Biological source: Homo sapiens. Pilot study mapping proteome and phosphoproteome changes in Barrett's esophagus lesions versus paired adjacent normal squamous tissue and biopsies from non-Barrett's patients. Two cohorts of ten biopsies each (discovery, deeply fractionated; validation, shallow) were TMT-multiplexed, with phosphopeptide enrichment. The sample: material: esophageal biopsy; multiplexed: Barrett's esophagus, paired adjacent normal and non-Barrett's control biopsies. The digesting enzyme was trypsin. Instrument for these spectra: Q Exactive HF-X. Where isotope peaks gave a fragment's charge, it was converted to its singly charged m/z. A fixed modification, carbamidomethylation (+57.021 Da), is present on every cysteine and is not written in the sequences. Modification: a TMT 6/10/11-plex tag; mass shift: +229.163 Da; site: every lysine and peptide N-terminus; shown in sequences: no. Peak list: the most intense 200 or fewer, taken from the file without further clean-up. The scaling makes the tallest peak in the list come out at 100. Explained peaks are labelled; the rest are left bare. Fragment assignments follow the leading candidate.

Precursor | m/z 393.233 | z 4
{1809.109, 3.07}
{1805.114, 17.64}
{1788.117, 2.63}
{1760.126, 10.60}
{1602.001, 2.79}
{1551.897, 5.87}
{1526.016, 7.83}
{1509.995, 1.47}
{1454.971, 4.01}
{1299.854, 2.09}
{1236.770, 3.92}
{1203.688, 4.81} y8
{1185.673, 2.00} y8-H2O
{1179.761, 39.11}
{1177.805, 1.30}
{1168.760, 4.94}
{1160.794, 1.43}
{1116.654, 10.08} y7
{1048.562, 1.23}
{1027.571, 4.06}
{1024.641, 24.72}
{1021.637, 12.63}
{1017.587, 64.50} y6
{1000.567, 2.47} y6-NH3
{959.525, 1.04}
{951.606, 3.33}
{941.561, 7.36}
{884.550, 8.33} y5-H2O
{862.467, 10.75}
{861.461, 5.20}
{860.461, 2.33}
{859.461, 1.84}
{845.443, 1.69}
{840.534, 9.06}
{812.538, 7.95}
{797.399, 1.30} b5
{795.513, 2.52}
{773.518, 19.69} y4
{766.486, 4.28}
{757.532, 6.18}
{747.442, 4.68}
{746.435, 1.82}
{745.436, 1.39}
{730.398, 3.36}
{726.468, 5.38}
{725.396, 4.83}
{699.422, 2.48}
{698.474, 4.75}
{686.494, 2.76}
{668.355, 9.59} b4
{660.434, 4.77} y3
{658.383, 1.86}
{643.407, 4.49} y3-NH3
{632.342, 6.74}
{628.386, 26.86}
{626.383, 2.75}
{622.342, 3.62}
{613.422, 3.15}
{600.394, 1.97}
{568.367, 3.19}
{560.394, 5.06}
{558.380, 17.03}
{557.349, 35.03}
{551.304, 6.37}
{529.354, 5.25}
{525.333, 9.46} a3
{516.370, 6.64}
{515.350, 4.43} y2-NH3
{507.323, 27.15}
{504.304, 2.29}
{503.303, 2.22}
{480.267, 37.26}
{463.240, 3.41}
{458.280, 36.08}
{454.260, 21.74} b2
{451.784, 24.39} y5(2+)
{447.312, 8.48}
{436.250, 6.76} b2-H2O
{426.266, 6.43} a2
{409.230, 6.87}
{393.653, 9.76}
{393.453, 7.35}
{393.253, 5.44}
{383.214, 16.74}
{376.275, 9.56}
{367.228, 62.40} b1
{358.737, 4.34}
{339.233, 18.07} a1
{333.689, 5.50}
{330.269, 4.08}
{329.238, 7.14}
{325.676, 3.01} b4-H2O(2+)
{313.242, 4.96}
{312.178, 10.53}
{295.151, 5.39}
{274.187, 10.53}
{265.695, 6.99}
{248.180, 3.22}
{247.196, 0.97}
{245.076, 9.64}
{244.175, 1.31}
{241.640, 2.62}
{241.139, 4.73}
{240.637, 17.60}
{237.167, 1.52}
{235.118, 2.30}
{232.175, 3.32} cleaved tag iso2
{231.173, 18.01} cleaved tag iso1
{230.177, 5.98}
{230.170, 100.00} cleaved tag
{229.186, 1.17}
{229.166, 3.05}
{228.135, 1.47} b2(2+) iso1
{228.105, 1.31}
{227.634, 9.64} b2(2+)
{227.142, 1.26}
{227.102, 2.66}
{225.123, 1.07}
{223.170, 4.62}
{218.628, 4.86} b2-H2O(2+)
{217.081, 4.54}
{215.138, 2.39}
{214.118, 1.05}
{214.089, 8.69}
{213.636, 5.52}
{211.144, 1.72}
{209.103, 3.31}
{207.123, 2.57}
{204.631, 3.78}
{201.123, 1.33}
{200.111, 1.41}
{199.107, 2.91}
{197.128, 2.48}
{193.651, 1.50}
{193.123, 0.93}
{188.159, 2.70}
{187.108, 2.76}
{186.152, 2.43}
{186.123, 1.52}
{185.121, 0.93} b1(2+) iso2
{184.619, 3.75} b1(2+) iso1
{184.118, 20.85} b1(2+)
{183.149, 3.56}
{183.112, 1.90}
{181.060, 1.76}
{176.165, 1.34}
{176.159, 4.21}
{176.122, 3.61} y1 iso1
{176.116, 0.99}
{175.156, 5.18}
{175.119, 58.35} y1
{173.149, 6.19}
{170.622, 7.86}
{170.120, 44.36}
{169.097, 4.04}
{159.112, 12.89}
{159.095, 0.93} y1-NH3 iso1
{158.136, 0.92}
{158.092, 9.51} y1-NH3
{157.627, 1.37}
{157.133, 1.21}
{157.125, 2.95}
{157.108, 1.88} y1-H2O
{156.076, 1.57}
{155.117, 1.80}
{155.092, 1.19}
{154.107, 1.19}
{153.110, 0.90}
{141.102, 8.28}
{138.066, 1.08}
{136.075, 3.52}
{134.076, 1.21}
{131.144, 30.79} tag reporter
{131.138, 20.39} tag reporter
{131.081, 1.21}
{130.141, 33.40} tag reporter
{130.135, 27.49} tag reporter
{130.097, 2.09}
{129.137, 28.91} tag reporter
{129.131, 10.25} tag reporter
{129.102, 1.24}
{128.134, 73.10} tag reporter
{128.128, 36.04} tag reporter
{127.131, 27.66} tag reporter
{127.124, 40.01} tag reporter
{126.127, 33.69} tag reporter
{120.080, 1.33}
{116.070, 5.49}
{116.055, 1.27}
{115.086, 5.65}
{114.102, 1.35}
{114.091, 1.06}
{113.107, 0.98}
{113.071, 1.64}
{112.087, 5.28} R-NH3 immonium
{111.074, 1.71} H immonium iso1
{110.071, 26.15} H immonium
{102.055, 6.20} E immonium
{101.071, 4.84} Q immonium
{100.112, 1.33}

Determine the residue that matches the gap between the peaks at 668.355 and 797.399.
They sit 129.044 apart, and that matches glutamate (E) (residue mass 129.043).

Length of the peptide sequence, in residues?
9 residues long.

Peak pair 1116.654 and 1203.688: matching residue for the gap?
The gap is 87.034, which matches serine (S), residue mass 87.032.

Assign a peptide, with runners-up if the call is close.
* HSVDELQKR, probability 99%

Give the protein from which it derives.
Shootin-1 (SHTN1, A0MZ66), residues 336 to 344.

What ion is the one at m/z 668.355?
Assignment for m/z 668.355: b4, i.e. the first 4 residues (HSVD), charge 1+.

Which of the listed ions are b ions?
b1, b2, b4 and b5.